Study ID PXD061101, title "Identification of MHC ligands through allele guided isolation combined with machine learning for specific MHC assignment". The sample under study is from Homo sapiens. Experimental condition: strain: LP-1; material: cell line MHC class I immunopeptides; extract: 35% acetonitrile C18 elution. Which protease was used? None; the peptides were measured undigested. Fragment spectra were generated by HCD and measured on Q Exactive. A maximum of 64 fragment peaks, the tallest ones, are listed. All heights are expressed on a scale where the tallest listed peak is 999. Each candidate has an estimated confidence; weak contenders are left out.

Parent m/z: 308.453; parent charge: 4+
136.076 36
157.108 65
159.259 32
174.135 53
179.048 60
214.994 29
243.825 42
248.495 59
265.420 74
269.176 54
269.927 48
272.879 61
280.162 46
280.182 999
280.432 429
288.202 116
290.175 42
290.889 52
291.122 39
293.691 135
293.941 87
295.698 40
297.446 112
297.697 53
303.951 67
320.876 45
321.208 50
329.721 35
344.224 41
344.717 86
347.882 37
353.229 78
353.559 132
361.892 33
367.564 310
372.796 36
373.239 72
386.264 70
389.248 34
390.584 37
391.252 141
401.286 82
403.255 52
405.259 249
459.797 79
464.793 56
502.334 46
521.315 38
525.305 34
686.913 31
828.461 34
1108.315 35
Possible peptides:
  RRFLRTLRL [90%]
Modifications: none
Formula: C55H99N21O11
Calculated monoisotopic mass: 1229.7833 Da
Intensity explained: 14%
From protein: ATP-dependent DNA helicase PIF1 (PIF1, Q9H611)
Neutral mass: 1229.783 Da
Order not shown by the fragments: R8-L9
Peak labels:
mz,ion
157.108,b2^2+
243.825,b5^3+
288.202,y2
303.951,precursor-H2O^4+
321.208,y5-NH3^2+
329.721,y5^2+
386.264,y6^2+
401.286,y3
459.797,y7^2+
502.334,y4